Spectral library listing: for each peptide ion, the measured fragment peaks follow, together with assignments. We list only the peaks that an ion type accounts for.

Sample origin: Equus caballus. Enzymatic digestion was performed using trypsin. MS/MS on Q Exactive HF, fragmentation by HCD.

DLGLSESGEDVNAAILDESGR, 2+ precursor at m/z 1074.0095
143.1178	11	int(LG-CO)
171.1131	11	int(LG)
175.1194	16	y1+
201.1236	33	a2+
229.1178	33	b2+
232.1408	10	y2+
258.1453	13	a3+
285.1544	10	int(VNA)
286.1391	100	b3+
319.1719	30	y3+
371.2278	16	a4+
399.2234	15	b4+
448.2149	58	y4+
468.2453	8	b5-H2O+
563.2412	48	y5+
597.2918	9	b6-H2O+
676.3258	93	y6+
789.4128	45	y7+
860.4476	49	y8+
931.4825	35	y9+
1028.5034	11	y10-NH3+
1045.5248	71	y10+
1144.5945	31	y11+
1259.6222	43	y12+
1388.6616	13	y13+
1445.6891	41	y14+
1532.7164	49	y15+
1661.7476	12	y16+
1748.7980	20	y17+
Assignment confidence: 99%